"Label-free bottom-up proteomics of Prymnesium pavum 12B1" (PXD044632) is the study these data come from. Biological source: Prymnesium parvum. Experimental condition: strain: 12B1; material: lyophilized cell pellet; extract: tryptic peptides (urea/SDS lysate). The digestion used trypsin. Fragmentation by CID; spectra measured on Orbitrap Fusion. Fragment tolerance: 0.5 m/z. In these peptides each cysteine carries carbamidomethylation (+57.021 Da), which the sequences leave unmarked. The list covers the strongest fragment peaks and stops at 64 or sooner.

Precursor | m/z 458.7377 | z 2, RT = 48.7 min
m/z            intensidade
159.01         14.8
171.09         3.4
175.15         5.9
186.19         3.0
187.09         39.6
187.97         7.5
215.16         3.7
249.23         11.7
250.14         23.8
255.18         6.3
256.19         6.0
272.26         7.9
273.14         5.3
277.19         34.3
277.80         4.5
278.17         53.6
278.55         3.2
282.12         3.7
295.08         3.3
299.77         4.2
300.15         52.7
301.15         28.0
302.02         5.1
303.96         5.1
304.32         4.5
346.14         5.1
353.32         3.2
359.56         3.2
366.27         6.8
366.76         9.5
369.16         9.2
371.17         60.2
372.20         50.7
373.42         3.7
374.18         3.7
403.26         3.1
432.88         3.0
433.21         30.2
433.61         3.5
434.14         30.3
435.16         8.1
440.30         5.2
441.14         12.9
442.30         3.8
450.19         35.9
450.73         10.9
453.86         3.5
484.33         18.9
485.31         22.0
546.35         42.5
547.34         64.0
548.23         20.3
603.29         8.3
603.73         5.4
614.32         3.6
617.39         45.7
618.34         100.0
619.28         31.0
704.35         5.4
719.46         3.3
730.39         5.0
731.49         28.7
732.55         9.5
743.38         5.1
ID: DALALEER - 0.99
Calculated monoisotopic mass: 915.4662 Da
Precursor error: -5.8 ppm
Matched intensity: 31%
Cleavages seen: 6 of 7
Assigned peaks:
a2 159.01
y1 175.15
b2 187.09
a3 272.26
b3-18 282.12
b3 300.15
y2 304.32
b4 371.17
y3 433.21
b5 484.33
y4 546.35
y5 617.39
y6 730.39